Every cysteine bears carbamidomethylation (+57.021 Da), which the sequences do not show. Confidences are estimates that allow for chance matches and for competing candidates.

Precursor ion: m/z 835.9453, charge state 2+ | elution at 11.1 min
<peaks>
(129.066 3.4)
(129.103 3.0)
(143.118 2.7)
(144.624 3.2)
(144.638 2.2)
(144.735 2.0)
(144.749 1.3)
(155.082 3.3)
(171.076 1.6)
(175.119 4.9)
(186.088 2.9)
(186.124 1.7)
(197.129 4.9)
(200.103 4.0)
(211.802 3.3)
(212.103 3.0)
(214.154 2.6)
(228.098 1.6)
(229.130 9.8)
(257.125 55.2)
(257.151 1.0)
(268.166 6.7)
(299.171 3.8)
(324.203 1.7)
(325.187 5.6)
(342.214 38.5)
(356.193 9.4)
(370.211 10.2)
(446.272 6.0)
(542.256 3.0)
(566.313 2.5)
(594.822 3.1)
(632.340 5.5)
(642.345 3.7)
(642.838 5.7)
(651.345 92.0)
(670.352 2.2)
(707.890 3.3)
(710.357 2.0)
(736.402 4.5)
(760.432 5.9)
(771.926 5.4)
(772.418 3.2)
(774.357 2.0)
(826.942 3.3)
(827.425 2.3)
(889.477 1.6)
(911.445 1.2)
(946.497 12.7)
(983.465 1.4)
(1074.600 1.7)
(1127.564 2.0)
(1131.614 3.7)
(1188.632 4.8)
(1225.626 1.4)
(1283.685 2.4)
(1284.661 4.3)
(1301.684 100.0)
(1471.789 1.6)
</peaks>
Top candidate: GAAGIP(ox)GGKGEKGETGLR (prob. 90%)
Elemental formula: C69H119N23O25
Calculated monoisotopic mass: 1669.8747 Da
Precursor mass error: +0.8 ppm
Explained intensity: 85%
Bonds covered: 13 of 17
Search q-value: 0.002
Organism: Mus musculus
Order taken from the database: G1-A2, G13-E14, T15-L17
Assigned peaks: b2 at 129.066, internal P(ox)G at 171.076, y1 at 175.119, internal GK at 186.124, b3 at 200.103, internal P(ox)GG at 228.098, a4 at 229.130, b4 at 257.125, a5 at 342.214, internal P(ox)GGK at 356.193, b5 at 370.211, y4 at 446.272, internal P(ox)GGKGE at 542.256, y11++ at 566.313, y12++ at 594.822, y6 at 632.340, y13-H2O++ at 642.345, y13-NH3++ at 642.838, y13++ at 651.345, y14++ at 707.890, y15++ at 736.402, y7 at 760.432, parent-H2O++ at 826.942, parent-NH3++ at 827.425, y8 at 889.477, y9 at 946.497, y10 at 1074.600, y11 at 1131.614, y12 at 1188.632, b14 at 1225.626, y13-H2O at 1283.685, y13-NH3 at 1284.661, y13 at 1301.684, y15 at 1471.789

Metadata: Organisms in this study: Homo sapiens and Mus musculus. Recorded for this sample: strain: SH-SY5Y; material: SH-SY5Y cells differentiated into neurons; genotype: wild type; treatment: anti-sacsin immunoprecipitation; extract: sacsin immunoprecipitation eluate; method: Q Exactive HF. Proteolysis was carried out with trypsin. Which fragmentation method? HCD.